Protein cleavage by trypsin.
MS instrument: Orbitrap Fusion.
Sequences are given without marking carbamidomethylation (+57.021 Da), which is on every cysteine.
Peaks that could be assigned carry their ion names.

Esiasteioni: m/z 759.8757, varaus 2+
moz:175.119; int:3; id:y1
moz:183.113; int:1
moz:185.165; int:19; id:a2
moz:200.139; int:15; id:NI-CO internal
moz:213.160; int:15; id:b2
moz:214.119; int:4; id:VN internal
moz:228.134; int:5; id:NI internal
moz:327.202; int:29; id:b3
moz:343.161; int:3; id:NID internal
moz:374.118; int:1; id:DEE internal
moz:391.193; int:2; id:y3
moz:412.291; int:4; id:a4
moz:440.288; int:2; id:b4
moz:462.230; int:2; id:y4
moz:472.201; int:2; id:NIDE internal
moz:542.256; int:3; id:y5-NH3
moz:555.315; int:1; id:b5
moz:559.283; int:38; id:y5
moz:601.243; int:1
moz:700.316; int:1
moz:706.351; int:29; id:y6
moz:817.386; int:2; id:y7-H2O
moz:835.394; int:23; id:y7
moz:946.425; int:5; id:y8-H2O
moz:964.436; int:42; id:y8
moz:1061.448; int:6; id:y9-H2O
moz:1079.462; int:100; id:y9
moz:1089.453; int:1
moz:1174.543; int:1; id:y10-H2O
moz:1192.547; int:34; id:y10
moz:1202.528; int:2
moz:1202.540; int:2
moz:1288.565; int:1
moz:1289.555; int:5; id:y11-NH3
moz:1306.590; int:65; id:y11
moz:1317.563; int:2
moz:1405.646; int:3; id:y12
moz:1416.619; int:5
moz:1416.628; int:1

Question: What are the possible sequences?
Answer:
1. IVNIDEEFPASER: 0.99

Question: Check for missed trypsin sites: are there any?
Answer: Missed sites: 0.